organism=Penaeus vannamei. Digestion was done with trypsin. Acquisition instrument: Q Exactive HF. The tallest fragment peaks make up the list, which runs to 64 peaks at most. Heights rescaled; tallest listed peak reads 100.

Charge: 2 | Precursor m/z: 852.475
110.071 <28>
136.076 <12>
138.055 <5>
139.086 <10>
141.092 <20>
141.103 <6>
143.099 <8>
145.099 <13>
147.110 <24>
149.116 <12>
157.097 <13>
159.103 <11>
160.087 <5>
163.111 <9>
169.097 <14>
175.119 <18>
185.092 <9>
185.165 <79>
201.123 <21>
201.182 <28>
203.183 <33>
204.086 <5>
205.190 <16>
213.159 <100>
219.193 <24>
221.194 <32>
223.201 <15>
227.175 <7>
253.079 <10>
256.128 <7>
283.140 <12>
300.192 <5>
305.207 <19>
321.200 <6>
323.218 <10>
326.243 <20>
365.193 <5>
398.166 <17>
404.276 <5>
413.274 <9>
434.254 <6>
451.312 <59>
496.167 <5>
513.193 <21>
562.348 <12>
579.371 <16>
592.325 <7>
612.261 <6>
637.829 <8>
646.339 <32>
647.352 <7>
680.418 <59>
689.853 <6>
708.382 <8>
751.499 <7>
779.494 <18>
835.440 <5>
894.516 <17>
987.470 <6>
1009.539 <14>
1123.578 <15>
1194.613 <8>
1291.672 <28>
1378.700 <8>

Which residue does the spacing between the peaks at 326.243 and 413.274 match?
For a gap of 87.031, the match is serine (S), with residue mass 87.032.

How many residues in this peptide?
Residues: 13.

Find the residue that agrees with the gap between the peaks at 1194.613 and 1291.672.
That is a gap of 97.059, so it matches proline (P) (residue mass 97.053).

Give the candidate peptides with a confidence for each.
#1 VILSPANDDVTQK(+304.21), probability 99%

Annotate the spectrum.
{"451.312": "y1 +K(+304.21)", "579.371": "y2 +Q", "680.418": "y3 +T", "779.494": "y4 +V", "894.516": "y5 +D", "1009.539": "y6 +D", "1123.578": "y7 +N", "1194.613": "y8 +A", "1291.672": "y9 +P", "646.339": "y9(2+)", "1378.700": "y10 +S", "689.853": "y10(2+)", "213.159": "b2 +VI", "326.243": "b3 +L", "413.274": "b4 +S", "562.348": "y2-NH3", "637.829": "y9-NH3(2+)", "185.165": "a2", "141.103": "int(PA-CO)", "157.097": "int(SP-CO)", "169.097": "int(PA)", "185.092": "int(SP)", "201.123": "int(LS)", "227.175": "int(IL)", "256.128": "int(SPA)", "283.140": "int(PAN)", "398.166": "int(PAND)", "513.193": "int(PANDD)", "612.261": "int(PANDDV)"}

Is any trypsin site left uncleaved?
No missed sites.